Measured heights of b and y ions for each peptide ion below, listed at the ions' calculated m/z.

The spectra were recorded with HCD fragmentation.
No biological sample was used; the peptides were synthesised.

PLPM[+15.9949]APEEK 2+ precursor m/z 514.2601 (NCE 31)
> 147.113, 12 y1
> 211.144, 29 b2
> 276.155, 9 y2
> 409.192, 100 y7^2
> 455.232, 1 b4
> 465.734, 3 y8^2
> 502.251, 14 y4
> 526.269, 1 b5
> 573.288, 13 y5
> 720.323, 7 y6
> 752.365, 2 b7
> 817.376, 81 y7
> 881.407, 1 b8
> 930.460, 4 y8

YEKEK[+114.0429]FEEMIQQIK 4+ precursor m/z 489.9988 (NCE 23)
> 147.113, 7 y1
> 258.661, 5 y4^2
> 260.197, 5 y2
> 293.113, 9 b2
> 315.203, 8 y5^2
> 380.723, 2 y6^2
> 388.255, 11 y3
> 399.852, 4 b8^3
> 516.314, 76 y4
> 599.275, 74 b8^2
> 629.398, 29 y5
> 664.795, 100 b9^2
> 721.337, 11 b10^2
> 760.439, 3 y6
> 785.366, 4 b11^2
> 849.396, 4 b12^2
> 1197.542, 2 b8

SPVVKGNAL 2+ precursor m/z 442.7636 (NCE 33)
> 132.102, 48 y1
> 185.092, 70 b2
> 203.139, 19 y2
> 256.166, 1 b5^2
> 284.160, 39 b3
> 317.182, 2 y3
> 341.698, 1 b7^2
> 374.203, 4 y4
> 377.216, 2 b8^2
> 383.229, 17 b4
> 399.248, 80 y8^2
> 502.298, 74 y5
> 511.324, 2 b5
> 568.345, 6 b6
> 601.367, 100 y6
> 682.388, 10 b7
> 700.435, 66 y7
> 753.425, 11 b8
> 797.488, 6 y8

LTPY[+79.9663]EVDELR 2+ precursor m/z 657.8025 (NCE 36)
> 175.119, 17 y1
> 215.139, 11 b2
> 288.203, 22 y2
> 417.246, 15 y3
> 532.273, 8 y4
> 550.737, 100 y8^2
> 601.260, 2 y9^2
> 631.341, 8 y5
> 760.384, 16 y6
> 1003.413, 24 y7
> 1100.466, 29 y8

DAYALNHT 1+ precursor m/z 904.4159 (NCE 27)
> 187.071, 2 b2
> 257.124, 100 y2
> 350.135, 45 b3
> 371.167, 100 y3
> 421.172, 83 b4
> 484.251, 44 y4
> 534.256, 39 b5
> 555.289, 39 y5
> 648.299, 23 b6
> 718.352, 24 y6
> 785.358, 94 b7
> 789.389, 24 y7

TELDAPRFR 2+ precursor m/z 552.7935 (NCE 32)
> 175.119, 22 y1
> 231.098, 29 b2
> 288.174, 4 y4^2
> 322.187, 3 y2
> 323.693, 100 y5^2
> 344.182, 3 b3
> 381.206, 5 y6^2
> 437.748, 32 y7^2
> 459.209, 3 b4
> 575.341, 8 y4
> 646.378, 8 y5
> 761.405, 8 y6
> 783.400, 2 b7
> 874.489, 7 y7
> 930.468, 4 b8

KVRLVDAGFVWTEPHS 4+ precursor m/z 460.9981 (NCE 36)
> 106.050, 7 y1
> 228.171, 1 b2
> 243.109, 33 y2
> 285.630, 3 y5^2
> 298.716, 3 b5^2
> 340.162, 100 y3
> 356.229, 4 b6^2
> 378.669, 5 y6^2
> 384.272, 2 b3
> 391.748, 4 b7^2
> 420.259, 31 b8^2
> 469.204, 8 y4
> 493.793, 72 b9^2
> 543.327, 15 b10^2
> 570.252, 39 y5
> 596.424, 5 b5
> 636.367, 1 b11^2
> 711.451, 10 b6
> 756.331, 17 y6
> 782.488, 3 b7
> 839.510, 34 b8
> 986.578, 26 b9
> 1085.647, 2 b10

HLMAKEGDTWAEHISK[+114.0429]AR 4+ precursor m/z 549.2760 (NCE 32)
> 175.119, 7 y1
> 246.156, 5 y2
> 251.150, 44 b2
> 291.165, 2 b5^2
> 344.709, 2 y5^2
> 355.686, 9 b6^2
> 382.191, 11 b3
> 384.197, 3 b7^2
> 413.238, 24 y6^2
> 441.711, 7 b8^2
> 453.228, 19 b4
> 477.759, 3 y7^2
> 488.294, 10 y3
> 492.234, 2 b9^2
> 502.898, 16 b13^3
> 513.278, 12 y8^2
> 575.326, 100 y4
> 581.292, 9 y14^3
> 585.274, 4 b10^2
> 604.971, 3 y15^3
> 606.318, 14 y9^2
> 620.793, 5 b11^2
> 648.651, 8 y16^3
> 656.841, 17 y10^2
> 685.314, 16 b12^2
> 686.346, 14 y17^3
> 688.410, 52 y5
> 710.365, 3 b6
> 714.355, 9 y11^2
> 742.866, 24 y12^2
> 753.843, 8 b13^2
> 767.387, 3 b7
> 807.387, 21 y13^2
> 825.469, 19 y6
> 871.434, 7 y14^2
> 882.414, 2 b8
> 906.953, 6 y15^2
> 954.512, 11 y7
> 1025.549, 11 y8
> 1211.628, 2 y9
> 1369.620, 4 b12

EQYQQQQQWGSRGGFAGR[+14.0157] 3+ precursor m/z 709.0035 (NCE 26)
> 258.108, 21 b2
> 367.706, 3 y7^2
> 411.222, 9 y8^2
> 421.172, 4 b3
> 439.733, 44 y9^2
> 532.773, 41 y10^2
> 549.230, 3 b4
> 578.305, 5 y6
> 596.802, 39 y11^2
> 660.831, 63 y12^2
> 677.289, 3 b5
> 724.861, 82 y13^2
> 788.890, 100 y14^2
> 805.348, 2 b6
> 852.919, 57 y15^2
> 933.406, 2 b7
> 934.451, 85 y16^2
> 1061.465, 2 b8

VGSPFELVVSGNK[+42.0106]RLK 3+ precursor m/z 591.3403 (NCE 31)
> 147.113, 3 y1
> 157.097, 43 b2
> 244.129, 15 b3
> 379.238, 3 y6^2
> 416.298, 2 y3
> 422.754, 10 y7^2
> 472.288, 15 y8^2
> 521.822, 16 y9^2
> 578.364, 36 y10^2
> 586.404, 3 y4
> 642.885, 69 y11^2
> 700.446, 3 y5
> 716.420, 76 y12^2
> 730.377, 3 b7
> 757.468, 26 y6
> 764.946, 100 y13^2
> 808.462, 27 y14^2
> 836.973, 92 y15^2
> 844.500, 58 y7
> 943.568, 58 y8
> 1042.637, 27 y9
> 1155.721, 12 y10
> 1284.763, 5 y11